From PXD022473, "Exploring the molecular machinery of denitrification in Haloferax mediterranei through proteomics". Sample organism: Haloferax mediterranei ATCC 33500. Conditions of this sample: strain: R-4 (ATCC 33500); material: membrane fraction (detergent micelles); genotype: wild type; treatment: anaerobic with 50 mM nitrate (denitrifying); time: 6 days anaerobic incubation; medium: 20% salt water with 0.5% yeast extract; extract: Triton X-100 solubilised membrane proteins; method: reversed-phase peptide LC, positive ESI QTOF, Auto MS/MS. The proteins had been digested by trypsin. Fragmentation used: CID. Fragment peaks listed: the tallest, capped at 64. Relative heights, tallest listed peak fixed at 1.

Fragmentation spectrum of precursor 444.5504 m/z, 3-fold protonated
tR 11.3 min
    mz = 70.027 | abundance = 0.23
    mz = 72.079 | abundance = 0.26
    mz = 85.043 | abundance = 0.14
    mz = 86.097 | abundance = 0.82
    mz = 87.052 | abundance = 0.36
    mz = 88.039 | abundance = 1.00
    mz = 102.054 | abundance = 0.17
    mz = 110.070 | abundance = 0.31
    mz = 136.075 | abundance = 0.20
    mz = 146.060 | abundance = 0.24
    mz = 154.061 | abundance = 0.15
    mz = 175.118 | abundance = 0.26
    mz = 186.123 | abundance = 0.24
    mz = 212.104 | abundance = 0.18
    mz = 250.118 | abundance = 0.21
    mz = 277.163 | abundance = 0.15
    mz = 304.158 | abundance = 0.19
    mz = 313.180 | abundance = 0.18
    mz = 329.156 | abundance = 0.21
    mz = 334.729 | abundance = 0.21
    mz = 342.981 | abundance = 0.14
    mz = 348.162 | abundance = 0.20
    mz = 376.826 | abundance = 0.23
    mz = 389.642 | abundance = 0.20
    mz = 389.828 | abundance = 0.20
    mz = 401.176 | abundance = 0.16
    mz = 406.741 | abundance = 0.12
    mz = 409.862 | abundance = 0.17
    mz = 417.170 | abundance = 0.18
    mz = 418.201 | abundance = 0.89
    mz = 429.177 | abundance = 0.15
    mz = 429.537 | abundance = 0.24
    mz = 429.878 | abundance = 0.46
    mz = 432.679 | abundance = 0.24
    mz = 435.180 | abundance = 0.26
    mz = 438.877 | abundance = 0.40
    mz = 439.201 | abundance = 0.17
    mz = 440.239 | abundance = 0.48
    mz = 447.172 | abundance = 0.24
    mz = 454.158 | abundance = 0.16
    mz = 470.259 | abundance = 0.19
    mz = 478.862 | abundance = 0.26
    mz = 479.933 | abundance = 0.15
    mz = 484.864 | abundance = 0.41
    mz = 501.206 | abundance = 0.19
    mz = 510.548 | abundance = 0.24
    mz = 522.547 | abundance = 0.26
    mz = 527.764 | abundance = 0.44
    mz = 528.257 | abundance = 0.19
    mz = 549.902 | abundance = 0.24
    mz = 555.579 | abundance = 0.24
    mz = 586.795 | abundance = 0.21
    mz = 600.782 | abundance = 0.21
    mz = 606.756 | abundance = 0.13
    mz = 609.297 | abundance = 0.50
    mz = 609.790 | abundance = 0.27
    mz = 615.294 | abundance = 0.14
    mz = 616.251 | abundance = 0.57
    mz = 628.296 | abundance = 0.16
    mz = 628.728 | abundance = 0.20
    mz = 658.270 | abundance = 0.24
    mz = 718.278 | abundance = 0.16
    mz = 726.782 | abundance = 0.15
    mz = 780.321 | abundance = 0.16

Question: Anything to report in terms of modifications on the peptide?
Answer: Negative.

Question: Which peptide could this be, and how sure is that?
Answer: NYDKEEIQHR
Conf.: 98%

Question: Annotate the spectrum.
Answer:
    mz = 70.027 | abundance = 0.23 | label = n/a
    mz = 72.079 | abundance = 0.26 | label = n/a
    mz = 85.043 | abundance = 0.14 | label = n/a
    mz = 86.097 | abundance = 0.82 | label = immonium L/I
    mz = 87.052 | abundance = 0.36 | label = n/a
    mz = 88.039 | abundance = 1.00 | label = immonium D
    mz = 102.054 | abundance = 0.17 | label = immonium E
    mz = 110.070 | abundance = 0.31 | label = immonium H
    mz = 136.075 | abundance = 0.20 | label = immonium Y
    mz = 146.060 | abundance = 0.24 | label = n/a
    mz = 154.061 | abundance = 0.15 | label = n/a
    mz = 175.118 | abundance = 0.26 | label = y(1)
    mz = 186.123 | abundance = 0.24 | label = n/a
    mz = 212.104 | abundance = 0.18 | label = n/a
    mz = 250.118 | abundance = 0.21 | label = a(2)
    mz = 277.163 | abundance = 0.15 | label = y(4)(2+)
    mz = 304.158 | abundance = 0.19 | label = n/a
    mz = 313.180 | abundance = 0.18 | label = n/a
    mz = 329.156 | abundance = 0.21 | label = n/a
    mz = 334.729 | abundance = 0.21 | label = n/a
    mz = 342.981 | abundance = 0.14 | label = n/a
    mz = 348.162 | abundance = 0.20 | label = n/a
    mz = 376.826 | abundance = 0.23 | label = n/a
    mz = 389.642 | abundance = 0.20 | label = n/a
    mz = 389.828 | abundance = 0.20 | label = n/a
    mz = 401.176 | abundance = 0.16 | label = n/a
    mz = 406.741 | abundance = 0.12 | label = n/a
    mz = 409.862 | abundance = 0.17 | label = n/a
    mz = 417.170 | abundance = 0.18 | label = n/a
    mz = 418.201 | abundance = 0.89 | label = n/a
    mz = 429.177 | abundance = 0.15 | label = n/a
    mz = 429.537 | abundance = 0.24 | label = n/a
    mz = 429.878 | abundance = 0.46 | label = n/a
    mz = 432.679 | abundance = 0.24 | label = n/a
    mz = 435.180 | abundance = 0.26 | label = n/a
    mz = 438.877 | abundance = 0.40 | label = precursor-NH3(3+)
    mz = 439.201 | abundance = 0.17 | label = n/a
    mz = 440.239 | abundance = 0.48 | label = y(3)
    mz = 447.172 | abundance = 0.24 | label = n/a
    mz = 454.158 | abundance = 0.16 | label = n/a
    mz = 470.259 | abundance = 0.19 | label = y(7)(2+)
    mz = 478.862 | abundance = 0.26 | label = n/a
    mz = 479.933 | abundance = 0.15 | label = n/a
    mz = 484.864 | abundance = 0.41 | label = n/a
    mz = 501.206 | abundance = 0.19 | label = n/a
    mz = 510.548 | abundance = 0.24 | label = n/a
    mz = 522.547 | abundance = 0.26 | label = n/a
    mz = 527.764 | abundance = 0.44 | label = y(8)(2+)
    mz = 528.257 | abundance = 0.19 | label = n/a
    mz = 549.902 | abundance = 0.24 | label = n/a
    mz = 555.579 | abundance = 0.24 | label = n/a
    mz = 586.795 | abundance = 0.21 | label = n/a
    mz = 600.782 | abundance = 0.21 | label = y(9)-NH3(2+)
    mz = 606.756 | abundance = 0.13 | label = n/a
    mz = 609.297 | abundance = 0.50 | label = y(9)(2+)
    mz = 609.790 | abundance = 0.27 | label = n/a
    mz = 615.294 | abundance = 0.14 | label = n/a
    mz = 616.251 | abundance = 0.57 | label = n/a
    mz = 628.296 | abundance = 0.16 | label = n/a
    mz = 628.728 | abundance = 0.20 | label = n/a
    mz = 658.270 | abundance = 0.24 | label = n/a
    mz = 718.278 | abundance = 0.16 | label = n/a
    mz = 726.782 | abundance = 0.15 | label = n/a
    mz = 780.321 | abundance = 0.16 | label = n/a

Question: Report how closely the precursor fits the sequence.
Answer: Since the calculated m/z is 444.5495, the error works out to +2.1 ppm.

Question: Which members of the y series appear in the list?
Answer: y1, y3, y4, y7, y8 and y9.

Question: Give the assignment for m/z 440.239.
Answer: For m/z 440.239, the assignment is y(3): the last 3 residues (QHR), charge 1+.